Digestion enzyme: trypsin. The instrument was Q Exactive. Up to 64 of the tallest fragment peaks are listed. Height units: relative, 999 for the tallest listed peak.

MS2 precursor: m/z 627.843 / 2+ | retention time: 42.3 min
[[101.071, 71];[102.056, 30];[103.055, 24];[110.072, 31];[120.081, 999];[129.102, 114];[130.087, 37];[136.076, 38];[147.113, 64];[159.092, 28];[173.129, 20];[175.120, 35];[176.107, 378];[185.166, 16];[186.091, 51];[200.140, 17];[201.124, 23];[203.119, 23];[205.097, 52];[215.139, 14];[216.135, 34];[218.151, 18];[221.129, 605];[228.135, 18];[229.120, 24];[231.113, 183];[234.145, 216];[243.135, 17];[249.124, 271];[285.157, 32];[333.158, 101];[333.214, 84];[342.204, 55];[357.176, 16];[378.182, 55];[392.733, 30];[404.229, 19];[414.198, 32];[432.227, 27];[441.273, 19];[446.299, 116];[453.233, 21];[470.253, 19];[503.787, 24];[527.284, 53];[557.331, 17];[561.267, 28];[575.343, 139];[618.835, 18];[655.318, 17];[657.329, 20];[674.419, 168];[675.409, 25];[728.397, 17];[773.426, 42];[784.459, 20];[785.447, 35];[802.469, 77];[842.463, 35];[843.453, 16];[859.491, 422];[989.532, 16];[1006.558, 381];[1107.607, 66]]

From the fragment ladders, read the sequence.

Neutral precursor mass: 1253.671 Da, from m/z 627.843 at charge 2+.

y series from the C-terminal end, starting value H2O + H+ (19.018):
y1 147.113: +128.095 = K
y2 234.145: +87.032 = S
y3 333.214: +99.069 = V
y4 446.299: +113.085 = L/I
y5 575.343: +129.044 = E
y7 802.469: +227.126 = possibly A + R, or L/I + N, or Q + V (order not shown)
y8 859.491: +57.022 = G
y9 1006.558: +147.067 = F
y10 1107.607: +101.049 = T
What remains between the final y ion and the whole peptide (MH+)? 147.07 = F

That gives FTFG{227.126}ELVSK; these steps do not settle the rest. Each L may be isoleucine.

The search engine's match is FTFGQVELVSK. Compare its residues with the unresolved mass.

QV weighs 227.127, for the gap of 227.126.
Calculated mass 1253.666 Da; observed 1253.671 Da.

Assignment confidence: firm
Peak labels:
147.113 y1
234.145 y2
333.214 y3
446.299 y4
575.343 y5
802.469 y7
859.491 y8
1006.558 y9
503.787 y9^2
1107.607 y10
249.124 b2
129.102 y1-H2O
130.087 y1-NH3
216.135 y2-H2O
557.331 y5-H2O
784.459 y7-H2O
785.447 y7-NH3
392.733 y7-H2O^2
842.463 y8-NH3
989.532 y9-NH3
231.113 b2-H2O
378.182 b3-H2O
221.129 a2
618.835 precursor-H2O^2
200.140 int. QV-CO
201.124 int. VE-CO
205.097 int. FG
215.139 int. EL-CO
228.135 int. QV
229.120 int. VE
243.135 int. EL
285.157 int. GQV
333.158 int. FGQ
342.204 int. VEL
357.176 int. QVE
414.198 int. GQVE
432.227 int. FGQV
441.273 int. VELV
101.071 immonium Q
102.056 immonium E
120.081 immonium F